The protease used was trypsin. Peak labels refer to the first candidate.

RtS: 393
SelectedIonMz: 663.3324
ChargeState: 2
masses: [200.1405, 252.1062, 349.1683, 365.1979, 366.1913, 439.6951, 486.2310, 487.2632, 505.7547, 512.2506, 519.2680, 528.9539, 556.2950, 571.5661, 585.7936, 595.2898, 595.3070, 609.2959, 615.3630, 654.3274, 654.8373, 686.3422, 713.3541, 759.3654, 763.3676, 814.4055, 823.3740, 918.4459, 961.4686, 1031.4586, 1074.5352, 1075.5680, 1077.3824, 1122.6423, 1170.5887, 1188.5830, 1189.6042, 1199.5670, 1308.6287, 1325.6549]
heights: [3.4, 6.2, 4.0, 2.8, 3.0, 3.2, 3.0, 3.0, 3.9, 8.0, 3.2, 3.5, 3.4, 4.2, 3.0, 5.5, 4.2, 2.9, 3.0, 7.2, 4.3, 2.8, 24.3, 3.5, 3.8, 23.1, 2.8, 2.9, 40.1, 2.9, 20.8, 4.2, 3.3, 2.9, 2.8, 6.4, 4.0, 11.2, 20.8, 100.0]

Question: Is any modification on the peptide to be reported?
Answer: Nope.

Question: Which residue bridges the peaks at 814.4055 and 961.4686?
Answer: The gap amounts to 147.0631; the matching residue is phenylalanine (F) at residue mass 147.0684.

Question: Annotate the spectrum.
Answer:
252.1062 → b2
365.1979 → b3
487.2632 → y4
512.2506 → b4
585.7936 → y10-H2O^2+
595.3070 → b5-H2O
654.3274 → precursor-H2O^2+
713.3541 → y6
814.4055 → y7
961.4686 → y8
1074.5352 → y9
1170.5887 → y10-H2O
1188.5830 → y10
1325.6549 → precursor

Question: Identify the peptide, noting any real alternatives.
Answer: HNIFTPETNPR - 99%

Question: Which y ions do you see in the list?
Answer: y4, y6, y7, y8, y9 and y10.

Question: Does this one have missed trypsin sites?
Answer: Missed cleavages: none.